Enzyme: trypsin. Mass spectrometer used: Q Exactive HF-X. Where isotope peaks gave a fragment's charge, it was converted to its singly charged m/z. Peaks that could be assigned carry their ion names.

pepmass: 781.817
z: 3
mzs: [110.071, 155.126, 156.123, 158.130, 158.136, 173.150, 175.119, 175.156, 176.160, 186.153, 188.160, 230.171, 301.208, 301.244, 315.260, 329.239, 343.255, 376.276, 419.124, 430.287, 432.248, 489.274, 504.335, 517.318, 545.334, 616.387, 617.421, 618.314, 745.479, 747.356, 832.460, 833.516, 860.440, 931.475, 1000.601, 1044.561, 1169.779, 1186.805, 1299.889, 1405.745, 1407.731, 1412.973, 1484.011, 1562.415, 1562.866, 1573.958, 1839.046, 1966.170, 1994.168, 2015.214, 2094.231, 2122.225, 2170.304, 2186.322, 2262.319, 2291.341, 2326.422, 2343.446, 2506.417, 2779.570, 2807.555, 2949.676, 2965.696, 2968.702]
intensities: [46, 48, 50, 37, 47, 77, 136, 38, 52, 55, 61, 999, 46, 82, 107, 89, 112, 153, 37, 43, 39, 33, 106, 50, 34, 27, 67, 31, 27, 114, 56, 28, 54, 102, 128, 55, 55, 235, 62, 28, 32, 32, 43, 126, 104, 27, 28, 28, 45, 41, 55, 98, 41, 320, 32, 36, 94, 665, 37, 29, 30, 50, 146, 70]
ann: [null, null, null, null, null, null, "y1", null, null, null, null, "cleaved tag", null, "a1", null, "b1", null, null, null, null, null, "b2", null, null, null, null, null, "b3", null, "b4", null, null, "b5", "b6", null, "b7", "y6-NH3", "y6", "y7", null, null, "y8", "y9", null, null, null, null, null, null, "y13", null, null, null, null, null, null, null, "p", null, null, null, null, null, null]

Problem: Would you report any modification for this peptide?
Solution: Yes, modified as follows: a TMT 6/10/11-plex tag on the N-terminus, carbamidomethylation on C2, a TMT 6/10/11-plex tag on K11 and a TMT 6/10/11-plex tag on K12.

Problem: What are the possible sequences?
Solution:
1. [TMT6plex]-VC[Carbamidomethyl]EEIAIIPSK[TMT6plex]K[TMT6plex]LR (confidence 99%)